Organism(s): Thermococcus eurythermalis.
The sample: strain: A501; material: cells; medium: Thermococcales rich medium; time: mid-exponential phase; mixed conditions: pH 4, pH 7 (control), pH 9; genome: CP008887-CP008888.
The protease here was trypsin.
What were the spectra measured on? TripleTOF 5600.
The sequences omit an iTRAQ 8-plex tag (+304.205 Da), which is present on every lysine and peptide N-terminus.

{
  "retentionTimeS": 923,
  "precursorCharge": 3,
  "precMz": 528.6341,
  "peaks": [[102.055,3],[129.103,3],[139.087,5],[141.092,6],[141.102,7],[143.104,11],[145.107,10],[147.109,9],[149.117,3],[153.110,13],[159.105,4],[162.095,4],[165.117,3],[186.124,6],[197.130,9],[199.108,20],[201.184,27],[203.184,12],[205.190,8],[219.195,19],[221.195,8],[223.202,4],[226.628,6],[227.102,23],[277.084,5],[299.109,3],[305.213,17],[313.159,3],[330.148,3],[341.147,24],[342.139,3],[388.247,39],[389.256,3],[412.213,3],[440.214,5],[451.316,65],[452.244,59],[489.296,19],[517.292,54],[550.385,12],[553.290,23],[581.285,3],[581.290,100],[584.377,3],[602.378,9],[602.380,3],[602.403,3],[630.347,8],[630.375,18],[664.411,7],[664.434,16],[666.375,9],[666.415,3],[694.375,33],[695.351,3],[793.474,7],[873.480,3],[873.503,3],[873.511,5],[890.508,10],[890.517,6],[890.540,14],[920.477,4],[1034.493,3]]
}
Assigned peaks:
m/z 102.06: E immonium
m/z 199.11: PE-28 internal
m/z 227.10: PE internal
m/z 305.21: cleaved tag
m/z 341.15: PEN internal
m/z 388.25: y4-18^2
m/z 440.21: PENV internal
m/z 451.32: y1
m/z 452.24: b1
m/z 517.29: b2-64
m/z 550.39: y2
m/z 553.29: a2
m/z 581.29: b2
m/z 630.38: b3-64
m/z 664.43: y3
m/z 666.38: a3
m/z 694.38: b3
m/z 793.47: y4
m/z 873.50: y5-17
m/z 890.52: y5
m/z 920.48: b5
m/z 1034.49: b6
Candidate peptides:
#1 M[Oxidation]EIPENVK [0.99]
Mods: oxidation on M1
Mass error: -2.9 ppm
Intensity explained: 65%
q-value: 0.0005
Source protein: 2-ketoisovalerate ferredoxin oxidoreductase (TEU_01670, A0A097QRP3)
Protein's organism: Thermococcus eurythermalis
Residues whose order the peaks leave open: none